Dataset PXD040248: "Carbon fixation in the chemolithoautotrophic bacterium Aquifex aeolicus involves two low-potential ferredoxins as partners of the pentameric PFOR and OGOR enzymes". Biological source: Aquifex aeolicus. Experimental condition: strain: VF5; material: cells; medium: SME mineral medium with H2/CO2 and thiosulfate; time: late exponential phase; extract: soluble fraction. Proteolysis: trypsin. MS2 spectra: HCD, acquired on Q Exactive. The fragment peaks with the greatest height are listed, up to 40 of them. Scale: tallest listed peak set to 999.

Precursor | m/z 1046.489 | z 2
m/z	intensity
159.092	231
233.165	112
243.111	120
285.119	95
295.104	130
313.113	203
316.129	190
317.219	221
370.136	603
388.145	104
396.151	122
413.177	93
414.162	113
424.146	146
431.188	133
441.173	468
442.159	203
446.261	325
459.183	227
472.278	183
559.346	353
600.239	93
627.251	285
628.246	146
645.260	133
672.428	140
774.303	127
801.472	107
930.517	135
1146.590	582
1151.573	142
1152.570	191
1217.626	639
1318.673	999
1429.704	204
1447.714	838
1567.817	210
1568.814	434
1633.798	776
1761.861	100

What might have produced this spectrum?
ESNGAWETATDEEIIEGIK (99%)

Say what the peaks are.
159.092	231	imm W
233.165	112	unknown
243.111	120	unknown
285.119	95	unknown
295.104	130	unknown
313.113	203	b3-18
316.129	190	int(WE)
317.219	221	y3
370.136	603	b4-18
388.145	104	b4
396.151	122	unknown
413.177	93	unknown
414.162	113	unknown
424.146	146	unknown
431.188	133	a5
441.173	468	b5-18
442.159	203	b5-17
446.261	325	y4
459.183	227	b5
472.278	183	unknown
559.346	353	y5
600.239	93	unknown
627.251	285	b6-18
628.246	146	unknown
645.260	133	b6
672.428	140	y6
774.303	127	b7
801.472	107	y7
930.517	135	y8
1146.590	582	y10
1151.573	142	unknown
1152.570	191	unknown
1217.626	639	y11
1318.673	999	y12
1429.704	204	y13-18
1447.714	838	y13
1567.817	210	unknown
1568.814	434	unknown
1633.798	776	y14
1761.861	100	y16

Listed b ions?
b4, b5, b6 and b7.

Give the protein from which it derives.
Threonine synthase (thrC1, O66864), residues 315 to 333.